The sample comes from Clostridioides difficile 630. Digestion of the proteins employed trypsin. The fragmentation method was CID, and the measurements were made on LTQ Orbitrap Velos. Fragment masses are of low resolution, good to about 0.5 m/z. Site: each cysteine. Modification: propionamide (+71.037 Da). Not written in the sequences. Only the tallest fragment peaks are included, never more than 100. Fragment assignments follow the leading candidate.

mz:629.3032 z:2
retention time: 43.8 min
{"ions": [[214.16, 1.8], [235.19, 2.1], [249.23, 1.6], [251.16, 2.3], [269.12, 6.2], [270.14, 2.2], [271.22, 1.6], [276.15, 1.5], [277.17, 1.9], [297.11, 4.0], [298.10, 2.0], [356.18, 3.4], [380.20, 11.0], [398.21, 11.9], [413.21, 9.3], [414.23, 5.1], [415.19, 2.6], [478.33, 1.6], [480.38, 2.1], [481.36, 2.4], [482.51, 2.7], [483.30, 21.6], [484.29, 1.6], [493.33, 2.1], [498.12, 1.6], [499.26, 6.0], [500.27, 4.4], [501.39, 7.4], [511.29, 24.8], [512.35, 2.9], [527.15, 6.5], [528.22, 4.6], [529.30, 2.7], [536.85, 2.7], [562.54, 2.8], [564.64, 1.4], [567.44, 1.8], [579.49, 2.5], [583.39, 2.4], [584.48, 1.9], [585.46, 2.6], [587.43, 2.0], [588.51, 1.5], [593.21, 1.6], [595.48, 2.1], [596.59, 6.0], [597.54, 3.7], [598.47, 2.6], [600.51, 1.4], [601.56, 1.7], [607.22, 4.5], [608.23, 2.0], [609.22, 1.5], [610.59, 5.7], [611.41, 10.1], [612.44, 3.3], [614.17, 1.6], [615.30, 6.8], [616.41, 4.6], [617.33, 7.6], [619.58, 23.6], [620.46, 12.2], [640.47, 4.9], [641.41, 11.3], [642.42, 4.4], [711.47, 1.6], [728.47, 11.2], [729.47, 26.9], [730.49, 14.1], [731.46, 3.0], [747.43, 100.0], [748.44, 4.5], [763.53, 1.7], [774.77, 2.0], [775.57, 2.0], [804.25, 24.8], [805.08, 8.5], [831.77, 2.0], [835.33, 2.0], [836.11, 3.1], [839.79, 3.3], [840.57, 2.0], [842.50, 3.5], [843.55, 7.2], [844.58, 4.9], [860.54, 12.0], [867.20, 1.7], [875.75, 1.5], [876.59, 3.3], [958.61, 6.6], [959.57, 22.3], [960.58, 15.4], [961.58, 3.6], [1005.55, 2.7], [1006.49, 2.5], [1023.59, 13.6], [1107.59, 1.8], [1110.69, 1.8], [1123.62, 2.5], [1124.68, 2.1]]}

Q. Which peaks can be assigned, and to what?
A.
y7 747.43
y8 +I 860.54
y9 +Y 1023.59
b2 +FS 235.19
b3 +Y 398.21
b4 +I 511.29
y7-H2O 729.47
y8-H2O 842.50
y8-NH3 843.55
y9-H2O 1005.55
b3-H2O 380.20
b4-H2O 493.33
a4 483.30
y7-H2O M+1 730.49
y7 M+1 748.44
y8-NH3 M+1 844.58

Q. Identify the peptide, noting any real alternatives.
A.
* FSYIPATSEDK (0.99)

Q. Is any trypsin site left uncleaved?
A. It has none.

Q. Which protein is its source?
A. Multifunctional fusion protein (gcvTPA, Q186L1), residues 378 to 388.

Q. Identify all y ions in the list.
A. y7, y8 and y9.